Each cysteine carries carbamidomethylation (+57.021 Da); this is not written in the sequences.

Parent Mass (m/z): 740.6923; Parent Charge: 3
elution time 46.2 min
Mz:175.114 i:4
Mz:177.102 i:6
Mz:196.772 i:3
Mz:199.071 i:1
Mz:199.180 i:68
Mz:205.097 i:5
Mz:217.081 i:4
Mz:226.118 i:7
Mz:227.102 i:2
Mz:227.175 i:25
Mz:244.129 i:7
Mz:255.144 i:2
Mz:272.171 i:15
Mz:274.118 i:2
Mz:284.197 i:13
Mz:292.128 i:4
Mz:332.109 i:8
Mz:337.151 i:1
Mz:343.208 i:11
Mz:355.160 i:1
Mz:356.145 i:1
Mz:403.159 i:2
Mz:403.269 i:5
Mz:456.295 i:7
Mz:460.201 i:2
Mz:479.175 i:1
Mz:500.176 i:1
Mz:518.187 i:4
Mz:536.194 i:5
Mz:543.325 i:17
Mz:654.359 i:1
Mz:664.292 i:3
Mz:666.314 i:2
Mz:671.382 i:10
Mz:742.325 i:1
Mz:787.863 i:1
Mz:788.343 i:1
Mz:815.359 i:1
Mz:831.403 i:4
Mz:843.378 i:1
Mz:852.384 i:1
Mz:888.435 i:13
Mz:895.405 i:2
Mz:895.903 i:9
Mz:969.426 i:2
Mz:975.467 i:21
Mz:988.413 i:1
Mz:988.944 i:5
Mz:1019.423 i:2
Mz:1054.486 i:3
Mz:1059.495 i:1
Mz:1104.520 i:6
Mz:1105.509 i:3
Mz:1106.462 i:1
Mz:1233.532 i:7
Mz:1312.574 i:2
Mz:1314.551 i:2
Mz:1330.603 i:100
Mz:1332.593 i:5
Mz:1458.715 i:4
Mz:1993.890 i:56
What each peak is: y2 = 272.171, y3 = 343.208, y4 = 456.295, y5 = 543.325, y6 = 671.382, y8 = 888.435, y9 = 975.467, y10 = 1104.520, y12 = 1330.603, y16++ = 895.405, y18 = 1993.890, b2 = 227.175, b3 = 284.197, y2-NH3 = 255.144, y6-NH3 = 654.359, y15-NH3++ = 843.378, y18-NH3++ = 988.944, a2 = 199.180, int GF-CO = 177.102, int SE-H2O = 199.071, int GF = 205.097, int SE = 217.081, int PE = 227.102, int DK = 244.129, int GFS-H2O = 274.118, int GFS = 292.128, int SED = 332.109, int PEE = 356.145, int SEDK = 460.201, int FSED = 479.175
Suggested sequence: LLGFSEDKPEESGCQSLAPR - high, 99%
Monoisotopic mass: 2219.0528 Da; Precursor mass error: +1.0 ppm; Bonds covered: 12 of 19; From protein: Proteasome inhibitor PI31 subunit (SMACR_12851, A0A8S8ZTG3); Protein positions: 52-71; Taxon: Sordaria macrospora; Measured neutral mass: 2219.055 Da

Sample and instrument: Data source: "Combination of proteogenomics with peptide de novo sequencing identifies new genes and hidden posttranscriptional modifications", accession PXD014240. Sample origin: Sordaria macrospora. Sample details: strain: R19027 (wild type); genotype: wild type; genome: PRJNA391581; material: mycelium; time: 7 days; medium: BMM liquid medium; method: trypsin digestion, pH 8. Proteins were proteolysed with trypsin.